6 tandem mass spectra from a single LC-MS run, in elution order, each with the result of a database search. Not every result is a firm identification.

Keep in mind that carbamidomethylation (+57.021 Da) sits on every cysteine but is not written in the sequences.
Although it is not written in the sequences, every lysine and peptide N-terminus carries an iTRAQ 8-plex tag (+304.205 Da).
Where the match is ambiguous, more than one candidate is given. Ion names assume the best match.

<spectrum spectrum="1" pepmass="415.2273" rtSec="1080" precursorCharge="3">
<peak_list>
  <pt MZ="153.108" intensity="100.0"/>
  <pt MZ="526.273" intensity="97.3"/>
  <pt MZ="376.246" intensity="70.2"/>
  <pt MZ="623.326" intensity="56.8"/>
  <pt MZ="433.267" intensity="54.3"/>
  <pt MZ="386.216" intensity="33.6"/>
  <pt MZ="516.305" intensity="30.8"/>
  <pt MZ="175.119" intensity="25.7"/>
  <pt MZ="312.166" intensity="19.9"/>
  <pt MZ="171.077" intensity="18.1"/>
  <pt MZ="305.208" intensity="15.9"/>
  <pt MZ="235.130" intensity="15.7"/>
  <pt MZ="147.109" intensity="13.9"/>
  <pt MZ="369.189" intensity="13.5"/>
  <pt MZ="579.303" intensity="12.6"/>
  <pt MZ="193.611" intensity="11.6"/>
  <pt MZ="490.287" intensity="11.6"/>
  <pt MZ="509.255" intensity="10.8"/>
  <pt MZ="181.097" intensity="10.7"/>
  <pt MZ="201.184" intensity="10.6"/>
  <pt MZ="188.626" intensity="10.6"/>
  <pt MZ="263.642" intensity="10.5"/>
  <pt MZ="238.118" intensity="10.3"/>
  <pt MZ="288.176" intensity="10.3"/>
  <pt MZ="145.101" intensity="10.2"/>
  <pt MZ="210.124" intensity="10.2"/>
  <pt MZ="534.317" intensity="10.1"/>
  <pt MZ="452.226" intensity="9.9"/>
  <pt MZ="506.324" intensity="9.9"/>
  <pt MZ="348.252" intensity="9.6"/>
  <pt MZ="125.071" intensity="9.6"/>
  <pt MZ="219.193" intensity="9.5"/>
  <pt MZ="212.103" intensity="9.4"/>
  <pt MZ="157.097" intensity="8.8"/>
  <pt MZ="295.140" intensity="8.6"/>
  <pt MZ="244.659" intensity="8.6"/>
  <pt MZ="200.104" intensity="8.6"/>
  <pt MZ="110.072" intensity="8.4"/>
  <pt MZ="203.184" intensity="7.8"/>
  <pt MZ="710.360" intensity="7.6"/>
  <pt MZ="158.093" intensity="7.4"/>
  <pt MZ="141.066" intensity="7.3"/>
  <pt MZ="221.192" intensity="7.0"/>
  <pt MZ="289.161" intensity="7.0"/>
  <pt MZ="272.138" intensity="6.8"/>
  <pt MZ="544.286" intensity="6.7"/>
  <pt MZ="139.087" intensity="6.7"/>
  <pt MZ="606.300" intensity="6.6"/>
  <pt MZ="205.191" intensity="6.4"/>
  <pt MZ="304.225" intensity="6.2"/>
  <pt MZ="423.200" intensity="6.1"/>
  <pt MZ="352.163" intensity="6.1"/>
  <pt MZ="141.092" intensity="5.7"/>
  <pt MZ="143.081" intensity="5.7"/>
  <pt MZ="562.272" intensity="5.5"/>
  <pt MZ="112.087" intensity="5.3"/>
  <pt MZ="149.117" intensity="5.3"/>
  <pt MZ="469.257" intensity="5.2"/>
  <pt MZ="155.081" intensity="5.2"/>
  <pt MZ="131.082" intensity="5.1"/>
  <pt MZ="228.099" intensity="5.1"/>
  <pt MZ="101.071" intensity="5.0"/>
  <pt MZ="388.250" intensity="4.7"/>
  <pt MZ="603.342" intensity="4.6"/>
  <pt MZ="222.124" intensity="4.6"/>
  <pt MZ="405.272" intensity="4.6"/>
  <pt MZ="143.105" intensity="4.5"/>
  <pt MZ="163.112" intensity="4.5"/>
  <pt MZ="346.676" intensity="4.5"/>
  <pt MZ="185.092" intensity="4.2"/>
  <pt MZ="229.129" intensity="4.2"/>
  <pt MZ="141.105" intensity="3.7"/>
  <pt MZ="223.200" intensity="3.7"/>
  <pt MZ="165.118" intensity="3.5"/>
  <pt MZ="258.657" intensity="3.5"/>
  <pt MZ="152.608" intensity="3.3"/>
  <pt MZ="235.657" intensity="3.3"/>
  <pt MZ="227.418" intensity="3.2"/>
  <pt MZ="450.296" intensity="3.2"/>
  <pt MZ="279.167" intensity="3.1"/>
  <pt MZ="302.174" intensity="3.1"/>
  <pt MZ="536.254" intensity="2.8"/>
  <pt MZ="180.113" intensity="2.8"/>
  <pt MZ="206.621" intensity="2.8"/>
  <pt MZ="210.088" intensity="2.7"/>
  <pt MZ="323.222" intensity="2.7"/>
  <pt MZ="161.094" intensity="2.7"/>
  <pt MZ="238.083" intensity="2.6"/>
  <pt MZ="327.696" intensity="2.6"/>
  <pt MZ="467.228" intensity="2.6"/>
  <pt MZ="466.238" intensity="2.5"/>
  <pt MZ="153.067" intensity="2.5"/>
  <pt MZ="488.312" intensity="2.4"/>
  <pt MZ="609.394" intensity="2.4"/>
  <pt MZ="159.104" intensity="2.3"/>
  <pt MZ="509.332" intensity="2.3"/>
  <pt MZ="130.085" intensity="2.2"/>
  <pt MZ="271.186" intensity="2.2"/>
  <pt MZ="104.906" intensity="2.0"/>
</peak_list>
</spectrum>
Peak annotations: [(175.119, "y1"), (289.161, "y2"), (386.216, "y3"), (193.611, "y3(2+)"), (469.257, "y4"), (235.130, "y4(2+)"), (526.273, "y5"), (263.642, "y5(2+)"), (623.326, "y6"), (312.166, "y6(2+)"), (710.360, "y7"), (376.246, "b1"), (433.267, "b2"), (534.317, "b3"), (158.093, "y1-NH3"), (272.138, "y2-NH3"), (369.189, "y3-NH3"), (452.226, "y4-NH3"), (509.255, "y5-NH3"), (606.300, "y6-NH3"), (346.676, "y7-H2O(2+)"), (516.305, "b3-H2O"), (603.342, "b4-H2O"), (348.252, "a1"), (405.272, "a2"), (506.324, "a3"), (141.066, "int. GT(-h2o)"), (155.081, "int. PG"), (157.097, "int. SP-CO"), (181.097, "int. T(-h2o)P"), (185.092, "int. SP"), (212.103, "int. PN"), (238.118, "int. PGT(-h2o)"), (295.140, "int. T(-h2o)PN"), (352.163, "int. GT(-h2o)PN"), (112.087, "imm(R-NH3)")]
Likeliest peptide: AGTSPGT(-h2o)PNR 90%
Bonds covered: 9 of 9
Neutral mass: 1242.660 Da
Order not fixed by the main ion series: none

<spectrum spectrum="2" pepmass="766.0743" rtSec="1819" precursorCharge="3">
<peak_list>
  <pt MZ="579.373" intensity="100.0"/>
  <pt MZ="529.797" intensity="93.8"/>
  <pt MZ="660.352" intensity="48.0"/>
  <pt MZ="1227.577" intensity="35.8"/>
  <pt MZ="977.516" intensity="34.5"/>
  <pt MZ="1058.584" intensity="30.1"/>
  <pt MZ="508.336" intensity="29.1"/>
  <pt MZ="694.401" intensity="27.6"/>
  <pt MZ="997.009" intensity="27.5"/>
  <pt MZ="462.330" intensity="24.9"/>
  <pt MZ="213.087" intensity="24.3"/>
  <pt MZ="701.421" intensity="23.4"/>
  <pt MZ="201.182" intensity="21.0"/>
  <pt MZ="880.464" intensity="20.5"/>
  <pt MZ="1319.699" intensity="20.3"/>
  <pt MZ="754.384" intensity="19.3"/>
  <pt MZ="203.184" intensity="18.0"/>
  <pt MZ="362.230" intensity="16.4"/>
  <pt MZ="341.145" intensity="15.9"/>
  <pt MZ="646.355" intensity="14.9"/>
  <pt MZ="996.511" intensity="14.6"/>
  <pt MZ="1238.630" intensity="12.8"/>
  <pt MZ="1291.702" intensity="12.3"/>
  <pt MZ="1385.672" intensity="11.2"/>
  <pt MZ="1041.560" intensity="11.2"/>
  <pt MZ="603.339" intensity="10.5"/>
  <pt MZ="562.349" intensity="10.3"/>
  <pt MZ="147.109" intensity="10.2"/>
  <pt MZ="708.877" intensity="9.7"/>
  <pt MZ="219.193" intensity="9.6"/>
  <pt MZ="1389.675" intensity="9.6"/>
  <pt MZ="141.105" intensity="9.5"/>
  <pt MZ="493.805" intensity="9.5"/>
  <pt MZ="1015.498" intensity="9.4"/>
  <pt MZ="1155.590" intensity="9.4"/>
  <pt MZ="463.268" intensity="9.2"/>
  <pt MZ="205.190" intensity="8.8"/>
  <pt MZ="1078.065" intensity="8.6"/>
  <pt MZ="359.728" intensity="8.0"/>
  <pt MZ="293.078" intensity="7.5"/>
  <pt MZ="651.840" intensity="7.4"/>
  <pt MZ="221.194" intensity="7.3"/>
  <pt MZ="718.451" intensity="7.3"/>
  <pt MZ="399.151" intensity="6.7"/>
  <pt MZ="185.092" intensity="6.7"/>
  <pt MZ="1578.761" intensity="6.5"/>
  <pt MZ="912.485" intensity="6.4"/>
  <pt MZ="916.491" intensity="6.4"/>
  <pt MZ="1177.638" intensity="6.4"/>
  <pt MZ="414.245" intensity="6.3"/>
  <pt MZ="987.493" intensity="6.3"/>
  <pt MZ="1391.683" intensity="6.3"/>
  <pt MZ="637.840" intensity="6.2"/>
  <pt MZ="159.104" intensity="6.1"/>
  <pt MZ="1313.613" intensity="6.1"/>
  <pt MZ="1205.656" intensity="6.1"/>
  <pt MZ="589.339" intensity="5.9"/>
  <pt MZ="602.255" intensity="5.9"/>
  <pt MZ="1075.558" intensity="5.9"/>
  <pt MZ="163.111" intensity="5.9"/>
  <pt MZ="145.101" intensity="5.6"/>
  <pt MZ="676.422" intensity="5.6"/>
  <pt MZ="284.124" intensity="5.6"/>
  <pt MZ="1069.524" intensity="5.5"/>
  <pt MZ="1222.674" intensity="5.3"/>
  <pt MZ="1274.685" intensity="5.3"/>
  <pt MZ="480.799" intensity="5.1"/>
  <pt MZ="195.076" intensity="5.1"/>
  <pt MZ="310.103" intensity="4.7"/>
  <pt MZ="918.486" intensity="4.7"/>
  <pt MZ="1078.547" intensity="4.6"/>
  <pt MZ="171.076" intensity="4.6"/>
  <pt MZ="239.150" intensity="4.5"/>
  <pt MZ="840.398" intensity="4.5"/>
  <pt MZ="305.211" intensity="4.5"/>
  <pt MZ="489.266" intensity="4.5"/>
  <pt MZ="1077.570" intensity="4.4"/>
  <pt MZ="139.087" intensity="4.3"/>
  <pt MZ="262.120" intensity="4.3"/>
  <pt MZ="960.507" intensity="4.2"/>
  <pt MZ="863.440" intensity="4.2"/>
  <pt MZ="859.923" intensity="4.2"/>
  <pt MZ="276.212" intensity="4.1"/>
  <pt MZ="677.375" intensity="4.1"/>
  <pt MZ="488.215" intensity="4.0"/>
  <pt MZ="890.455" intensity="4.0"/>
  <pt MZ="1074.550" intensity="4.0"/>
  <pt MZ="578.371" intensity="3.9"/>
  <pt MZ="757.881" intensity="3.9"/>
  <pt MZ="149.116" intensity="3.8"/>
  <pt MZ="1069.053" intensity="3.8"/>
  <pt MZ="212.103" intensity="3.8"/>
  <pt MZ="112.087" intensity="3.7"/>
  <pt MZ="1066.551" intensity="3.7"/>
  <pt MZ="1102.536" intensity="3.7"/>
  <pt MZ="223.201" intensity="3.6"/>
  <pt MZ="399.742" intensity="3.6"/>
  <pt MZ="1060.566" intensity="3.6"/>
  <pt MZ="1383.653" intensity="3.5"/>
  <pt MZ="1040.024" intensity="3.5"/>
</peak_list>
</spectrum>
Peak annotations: no assignments
Likeliest peptide: unknown
Neutral mass: 2295.201 Da

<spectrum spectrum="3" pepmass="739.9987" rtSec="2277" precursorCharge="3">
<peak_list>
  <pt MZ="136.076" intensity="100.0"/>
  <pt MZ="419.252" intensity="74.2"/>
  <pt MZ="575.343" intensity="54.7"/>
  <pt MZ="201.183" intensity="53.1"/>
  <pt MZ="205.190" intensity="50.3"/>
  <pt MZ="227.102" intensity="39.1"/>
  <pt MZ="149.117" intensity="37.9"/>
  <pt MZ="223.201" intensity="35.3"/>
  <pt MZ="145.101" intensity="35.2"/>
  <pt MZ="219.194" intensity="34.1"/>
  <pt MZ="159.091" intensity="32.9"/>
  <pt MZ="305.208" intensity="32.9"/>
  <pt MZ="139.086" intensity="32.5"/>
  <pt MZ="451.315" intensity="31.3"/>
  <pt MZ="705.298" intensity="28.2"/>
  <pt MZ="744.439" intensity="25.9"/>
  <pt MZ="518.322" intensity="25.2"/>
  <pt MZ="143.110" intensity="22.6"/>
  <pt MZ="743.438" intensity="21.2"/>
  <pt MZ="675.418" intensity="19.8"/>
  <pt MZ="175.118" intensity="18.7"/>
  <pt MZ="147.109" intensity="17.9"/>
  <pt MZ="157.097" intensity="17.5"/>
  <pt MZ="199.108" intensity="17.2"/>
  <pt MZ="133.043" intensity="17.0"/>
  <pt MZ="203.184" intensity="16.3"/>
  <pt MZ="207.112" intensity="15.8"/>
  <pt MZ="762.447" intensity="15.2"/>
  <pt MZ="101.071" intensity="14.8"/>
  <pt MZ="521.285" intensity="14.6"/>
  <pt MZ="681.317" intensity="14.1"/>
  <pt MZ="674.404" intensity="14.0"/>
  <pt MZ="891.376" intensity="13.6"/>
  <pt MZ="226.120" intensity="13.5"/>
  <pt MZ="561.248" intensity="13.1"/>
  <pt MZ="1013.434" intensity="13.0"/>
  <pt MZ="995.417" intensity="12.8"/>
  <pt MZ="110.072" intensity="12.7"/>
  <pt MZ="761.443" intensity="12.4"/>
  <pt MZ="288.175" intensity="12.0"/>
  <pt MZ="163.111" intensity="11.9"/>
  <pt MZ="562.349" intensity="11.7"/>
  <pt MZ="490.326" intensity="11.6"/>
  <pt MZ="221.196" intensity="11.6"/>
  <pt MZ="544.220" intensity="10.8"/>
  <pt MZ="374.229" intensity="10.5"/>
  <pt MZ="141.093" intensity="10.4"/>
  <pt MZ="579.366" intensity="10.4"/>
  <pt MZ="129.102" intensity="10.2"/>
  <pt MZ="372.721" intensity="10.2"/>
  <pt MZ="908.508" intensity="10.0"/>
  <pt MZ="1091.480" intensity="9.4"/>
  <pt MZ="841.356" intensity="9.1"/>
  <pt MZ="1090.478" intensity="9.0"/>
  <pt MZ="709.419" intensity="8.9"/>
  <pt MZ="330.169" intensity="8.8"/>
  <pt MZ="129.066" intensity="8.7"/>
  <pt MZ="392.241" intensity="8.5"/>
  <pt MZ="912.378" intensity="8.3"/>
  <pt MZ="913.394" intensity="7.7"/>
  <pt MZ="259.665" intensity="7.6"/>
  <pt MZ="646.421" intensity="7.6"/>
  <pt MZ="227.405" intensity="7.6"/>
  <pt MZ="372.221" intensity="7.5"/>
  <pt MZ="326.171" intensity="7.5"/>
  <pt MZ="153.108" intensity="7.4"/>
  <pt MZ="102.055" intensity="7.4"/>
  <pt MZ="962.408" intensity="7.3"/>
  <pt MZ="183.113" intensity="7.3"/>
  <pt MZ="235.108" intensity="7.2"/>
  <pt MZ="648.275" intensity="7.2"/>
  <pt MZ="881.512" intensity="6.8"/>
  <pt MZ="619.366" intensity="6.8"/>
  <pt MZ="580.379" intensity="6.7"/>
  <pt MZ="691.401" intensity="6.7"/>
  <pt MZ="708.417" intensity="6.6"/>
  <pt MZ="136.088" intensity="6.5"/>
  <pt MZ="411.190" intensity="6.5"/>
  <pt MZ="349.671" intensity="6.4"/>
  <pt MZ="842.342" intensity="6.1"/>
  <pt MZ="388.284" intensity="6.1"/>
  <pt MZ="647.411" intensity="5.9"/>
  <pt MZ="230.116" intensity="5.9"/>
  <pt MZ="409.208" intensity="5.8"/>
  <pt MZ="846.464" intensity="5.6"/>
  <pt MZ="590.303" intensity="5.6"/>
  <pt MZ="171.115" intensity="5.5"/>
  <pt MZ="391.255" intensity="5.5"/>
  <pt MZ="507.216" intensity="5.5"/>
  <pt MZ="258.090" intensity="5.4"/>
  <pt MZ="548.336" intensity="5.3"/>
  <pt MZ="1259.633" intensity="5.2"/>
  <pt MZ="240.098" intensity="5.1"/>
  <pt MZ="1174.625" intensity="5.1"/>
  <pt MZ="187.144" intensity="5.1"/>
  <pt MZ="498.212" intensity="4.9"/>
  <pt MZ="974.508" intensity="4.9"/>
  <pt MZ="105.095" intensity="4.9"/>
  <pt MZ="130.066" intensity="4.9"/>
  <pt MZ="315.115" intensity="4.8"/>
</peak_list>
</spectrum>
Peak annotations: [(175.118, "y1"), (561.248, "y4"), (648.275, "y5"), (705.298, "y6"), (891.376, "y7"), (962.408, "y8"), (1090.478, "y10"), (392.241, "b1"), (521.285, "b2"), (681.317, "b3"), (841.356, "b4"), (912.378, "b5"), (1013.434, "b6"), (544.220, "y4-NH3"), (995.417, "b6-H2O"), (102.055, "imm(E)"), (133.043, "imm(C(cam))"), (159.091, "imm(W)"), (1091.480, "y10 iso1")]
Likeliest peptide: SECCATLGAAWGSPCER at M+2 90%
Bonds covered: 13 of 16
Neutral mass: 2216.974 Da (M+2 peak)
Order not fixed by the main ion series: G8-A9, P14-E16

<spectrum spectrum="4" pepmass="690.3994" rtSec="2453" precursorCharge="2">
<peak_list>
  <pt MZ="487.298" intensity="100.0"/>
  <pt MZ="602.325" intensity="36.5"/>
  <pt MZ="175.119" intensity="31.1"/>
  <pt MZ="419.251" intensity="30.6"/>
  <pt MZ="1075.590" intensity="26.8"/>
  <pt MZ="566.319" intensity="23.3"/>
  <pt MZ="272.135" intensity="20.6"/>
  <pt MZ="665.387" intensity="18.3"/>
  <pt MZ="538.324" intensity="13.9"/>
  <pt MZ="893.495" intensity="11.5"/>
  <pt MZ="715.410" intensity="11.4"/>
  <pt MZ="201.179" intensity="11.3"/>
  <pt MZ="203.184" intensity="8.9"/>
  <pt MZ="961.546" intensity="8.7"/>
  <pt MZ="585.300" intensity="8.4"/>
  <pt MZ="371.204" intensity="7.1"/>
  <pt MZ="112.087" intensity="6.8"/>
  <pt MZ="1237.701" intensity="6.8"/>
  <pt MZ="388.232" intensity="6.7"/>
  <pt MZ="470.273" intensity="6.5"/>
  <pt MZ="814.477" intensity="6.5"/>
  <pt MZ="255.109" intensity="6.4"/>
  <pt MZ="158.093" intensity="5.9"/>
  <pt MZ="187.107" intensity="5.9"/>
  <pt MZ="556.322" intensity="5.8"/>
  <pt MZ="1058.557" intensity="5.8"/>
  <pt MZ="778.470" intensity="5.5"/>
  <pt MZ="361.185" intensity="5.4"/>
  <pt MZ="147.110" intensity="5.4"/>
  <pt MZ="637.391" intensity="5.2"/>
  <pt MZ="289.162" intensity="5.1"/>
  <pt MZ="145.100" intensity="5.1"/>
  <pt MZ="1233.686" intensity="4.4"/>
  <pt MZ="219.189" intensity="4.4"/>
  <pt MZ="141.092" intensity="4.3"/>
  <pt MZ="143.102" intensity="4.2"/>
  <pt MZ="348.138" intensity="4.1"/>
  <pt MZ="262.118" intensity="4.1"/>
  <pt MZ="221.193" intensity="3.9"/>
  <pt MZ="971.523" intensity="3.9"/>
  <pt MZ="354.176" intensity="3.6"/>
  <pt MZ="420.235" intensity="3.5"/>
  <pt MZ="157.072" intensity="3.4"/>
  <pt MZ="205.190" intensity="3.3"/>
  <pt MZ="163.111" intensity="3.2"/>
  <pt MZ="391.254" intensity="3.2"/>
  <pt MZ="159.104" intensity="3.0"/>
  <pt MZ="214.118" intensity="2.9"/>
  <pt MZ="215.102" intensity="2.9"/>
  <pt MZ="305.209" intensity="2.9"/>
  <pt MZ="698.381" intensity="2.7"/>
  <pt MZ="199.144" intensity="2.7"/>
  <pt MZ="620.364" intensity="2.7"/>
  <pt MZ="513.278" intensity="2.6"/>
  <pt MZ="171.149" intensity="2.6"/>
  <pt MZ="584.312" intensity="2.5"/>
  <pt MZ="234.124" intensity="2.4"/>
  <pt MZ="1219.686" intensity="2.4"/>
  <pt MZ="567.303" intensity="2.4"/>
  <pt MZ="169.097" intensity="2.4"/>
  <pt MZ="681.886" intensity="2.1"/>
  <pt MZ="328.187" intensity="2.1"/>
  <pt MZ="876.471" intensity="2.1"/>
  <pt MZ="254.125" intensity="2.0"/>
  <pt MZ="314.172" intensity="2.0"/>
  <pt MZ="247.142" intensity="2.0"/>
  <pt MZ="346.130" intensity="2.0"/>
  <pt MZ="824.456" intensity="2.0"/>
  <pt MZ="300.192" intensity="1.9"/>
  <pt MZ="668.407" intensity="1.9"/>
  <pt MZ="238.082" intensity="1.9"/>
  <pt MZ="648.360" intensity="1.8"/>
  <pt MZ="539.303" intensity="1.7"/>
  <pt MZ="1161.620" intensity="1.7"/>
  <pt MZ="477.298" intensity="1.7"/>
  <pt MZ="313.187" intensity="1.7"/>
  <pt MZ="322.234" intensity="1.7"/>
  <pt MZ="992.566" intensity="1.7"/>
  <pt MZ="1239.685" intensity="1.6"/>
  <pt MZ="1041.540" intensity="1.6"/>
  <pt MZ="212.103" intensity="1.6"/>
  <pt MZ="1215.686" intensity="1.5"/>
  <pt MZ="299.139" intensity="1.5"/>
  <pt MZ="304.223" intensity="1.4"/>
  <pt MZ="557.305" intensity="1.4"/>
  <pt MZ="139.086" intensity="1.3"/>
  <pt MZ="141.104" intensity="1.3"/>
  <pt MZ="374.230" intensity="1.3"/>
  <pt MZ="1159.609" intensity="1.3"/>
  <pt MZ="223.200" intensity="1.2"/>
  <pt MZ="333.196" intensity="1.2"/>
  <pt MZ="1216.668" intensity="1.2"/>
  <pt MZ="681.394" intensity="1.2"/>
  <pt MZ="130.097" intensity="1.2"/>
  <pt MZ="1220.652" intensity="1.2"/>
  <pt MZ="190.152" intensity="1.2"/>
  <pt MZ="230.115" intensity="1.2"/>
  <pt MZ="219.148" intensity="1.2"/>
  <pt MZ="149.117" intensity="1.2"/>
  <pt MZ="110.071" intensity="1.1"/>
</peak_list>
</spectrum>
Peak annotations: [(175.119, "y1"), (289.162, "y2"), (388.232, "y3"), (487.298, "y4"), (602.325, "y5"), (715.410, "y6"), (814.477, "y7"), (961.546, "y8"), (419.251, "b1"), (566.319, "b2"), (665.387, "b3"), (778.470, "b4"), (893.495, "b5"), (992.566, "b6"), (158.093, "y1-NH3"), (272.135, "y2-NH3"), (371.204, "y3-NH3"), (470.273, "y4-NH3"), (585.300, "y5-NH3"), (698.381, "y6-NH3"), (648.360, "b3-NH3"), (876.471, "b5-NH3"), (391.254, "a1"), (538.324, "a2"), (637.391, "a3"), (681.394, "precursor-H2O(2+)"), (681.886, "precursor-NH3(2+)"), (171.149, "int. VV-CO"), (187.107, "int. N(deam)V-CO"), (199.144, "int. VV"), (214.118, "int. VN"), (215.102, "int. N(deam)V"), (219.148, "int. FV-CO"), (247.142, "int. FV"), (313.187, "int. VVN"), (314.172, "int. N(deam)VV"), (328.187, "int. VIN(deam)"), (112.087, "imm(R-NH3)")]
Likeliest peptide: NFVIN(deam)VVNR 99%
Bonds covered: 8 of 8
Neutral mass: 1378.784 Da
Order not fixed by the main ion series: none

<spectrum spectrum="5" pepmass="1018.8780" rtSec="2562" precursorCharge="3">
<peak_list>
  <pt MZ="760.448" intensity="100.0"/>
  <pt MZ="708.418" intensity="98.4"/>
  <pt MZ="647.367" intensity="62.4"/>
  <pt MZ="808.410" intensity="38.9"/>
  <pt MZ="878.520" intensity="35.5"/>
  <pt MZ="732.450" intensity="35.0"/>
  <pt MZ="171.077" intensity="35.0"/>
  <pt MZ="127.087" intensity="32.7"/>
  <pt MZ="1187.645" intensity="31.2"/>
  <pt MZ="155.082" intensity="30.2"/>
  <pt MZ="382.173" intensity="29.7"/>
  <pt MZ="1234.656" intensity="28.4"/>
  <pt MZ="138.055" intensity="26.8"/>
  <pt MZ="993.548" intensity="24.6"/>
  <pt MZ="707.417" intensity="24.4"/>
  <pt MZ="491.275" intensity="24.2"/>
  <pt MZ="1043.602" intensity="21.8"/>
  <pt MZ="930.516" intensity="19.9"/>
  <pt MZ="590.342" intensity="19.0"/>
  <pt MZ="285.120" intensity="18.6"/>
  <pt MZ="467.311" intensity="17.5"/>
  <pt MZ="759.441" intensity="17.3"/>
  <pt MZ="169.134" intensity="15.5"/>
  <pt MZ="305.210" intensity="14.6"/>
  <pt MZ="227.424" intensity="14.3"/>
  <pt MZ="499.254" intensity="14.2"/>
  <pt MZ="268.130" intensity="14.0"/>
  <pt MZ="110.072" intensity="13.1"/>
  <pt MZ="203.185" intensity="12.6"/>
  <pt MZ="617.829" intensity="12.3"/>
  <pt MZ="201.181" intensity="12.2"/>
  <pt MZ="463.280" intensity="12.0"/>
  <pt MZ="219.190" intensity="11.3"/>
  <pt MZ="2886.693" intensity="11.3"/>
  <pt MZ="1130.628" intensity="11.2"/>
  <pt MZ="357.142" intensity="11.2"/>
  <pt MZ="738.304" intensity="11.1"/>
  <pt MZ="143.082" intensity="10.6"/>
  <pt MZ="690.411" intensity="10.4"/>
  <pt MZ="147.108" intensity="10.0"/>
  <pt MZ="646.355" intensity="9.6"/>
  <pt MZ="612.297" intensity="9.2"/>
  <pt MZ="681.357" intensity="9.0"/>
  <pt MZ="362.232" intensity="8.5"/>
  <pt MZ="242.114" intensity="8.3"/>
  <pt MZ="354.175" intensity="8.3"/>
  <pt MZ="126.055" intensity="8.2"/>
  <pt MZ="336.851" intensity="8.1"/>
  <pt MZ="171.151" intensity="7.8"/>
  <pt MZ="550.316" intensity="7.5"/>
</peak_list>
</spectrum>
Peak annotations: [(362.232, "b1"), (491.275, "b2"), (590.342, "b3"), (647.367, "b4"), (760.448, "b5"), (930.516, "b7"), (1043.602, "b8"), (1130.628, "b9"), (1187.645, "b10"), (463.280, "a2"), (732.450, "a5"), (242.114, "int. P(ox)GA"), (268.130, "int. GPP(ox)"), (285.120, "int. P(ox)GN"), (382.173, "int. PP(ox)GN"), (305.210, "tag ion")]
Likeliest peptide: GEVGLP(ox)GLSGP(ox)VGPP(ox)GNP(ox)GANGLP(ox)GAK 20% or GEVGLP(ox)GLSGPVGP(ox)P(ox)GNP(ox)GANGLP(ox)GAK 20%
Too few site-determining ions to place the modification firmly.
Neutral mass: 3053.612 Da

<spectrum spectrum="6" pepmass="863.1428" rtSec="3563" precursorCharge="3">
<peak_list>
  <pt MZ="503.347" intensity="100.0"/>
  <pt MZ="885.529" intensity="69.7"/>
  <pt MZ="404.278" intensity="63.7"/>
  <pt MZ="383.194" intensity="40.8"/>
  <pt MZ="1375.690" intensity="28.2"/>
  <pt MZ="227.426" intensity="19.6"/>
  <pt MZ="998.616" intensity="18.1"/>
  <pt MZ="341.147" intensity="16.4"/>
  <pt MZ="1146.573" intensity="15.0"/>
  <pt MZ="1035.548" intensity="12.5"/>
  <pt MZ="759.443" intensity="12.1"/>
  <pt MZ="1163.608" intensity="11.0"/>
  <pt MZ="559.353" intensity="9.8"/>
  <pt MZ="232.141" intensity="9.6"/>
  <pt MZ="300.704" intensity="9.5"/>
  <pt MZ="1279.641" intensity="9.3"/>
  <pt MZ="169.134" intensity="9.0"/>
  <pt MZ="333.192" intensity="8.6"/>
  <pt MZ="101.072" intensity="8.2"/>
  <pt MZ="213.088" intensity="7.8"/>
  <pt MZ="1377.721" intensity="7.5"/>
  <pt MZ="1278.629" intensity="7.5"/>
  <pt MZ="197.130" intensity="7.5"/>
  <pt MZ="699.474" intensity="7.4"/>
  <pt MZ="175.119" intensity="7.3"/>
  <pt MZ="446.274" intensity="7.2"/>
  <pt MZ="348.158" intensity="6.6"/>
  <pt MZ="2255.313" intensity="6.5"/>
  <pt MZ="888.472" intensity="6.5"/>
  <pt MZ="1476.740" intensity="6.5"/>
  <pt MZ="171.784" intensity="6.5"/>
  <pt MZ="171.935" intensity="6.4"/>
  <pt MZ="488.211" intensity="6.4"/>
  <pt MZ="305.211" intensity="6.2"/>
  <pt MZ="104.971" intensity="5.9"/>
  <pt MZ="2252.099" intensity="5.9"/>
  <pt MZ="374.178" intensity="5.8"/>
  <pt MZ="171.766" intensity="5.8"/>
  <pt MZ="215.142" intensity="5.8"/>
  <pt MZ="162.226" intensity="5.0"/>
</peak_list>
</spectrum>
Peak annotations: [(175.119, "y1"), (232.141, "y2"), (333.192, "y3"), (446.274, "y4"), (559.353, "y5"), (759.443, "y7"), (888.472, "y8"), (1035.548, "y9"), (1163.608, "y10"), (1278.629, "y11"), (1375.690, "y12"), (1476.740, "y13"), (404.278, "b1"), (503.347, "b2"), (699.474, "b4"), (885.529, "b6"), (998.616, "b7"), (1146.573, "y10-NH3"), (169.134, "int. VP-CO"), (197.130, "int. VP"), (213.088, "int. PN(deam)"), (341.147, "int. PN(deam)Q"), (348.158, "int. FEA"), (383.194, "int. PVAD"), (488.211, "int. PN(deam)QF"), (101.072, "imm(Q)"), (305.211, "tag ion"), (1279.641, "y11 iso1")]
Likeliest peptide: VVPVADIITPN(deam)QFEAELLTGR 99%
Bonds covered: 17 of 20
Neutral mass: 2586.407 Da
Order not fixed by the main ion series: P3-V4, A5-D6, A15-E16

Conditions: Species: Capra hircus. The sample: strain: Anhui white goat; material: ovary; itraq mix: prepubertal and pubertal ovaries. The proteins underwent trypsin digestion. MS used: Q Exactive HF.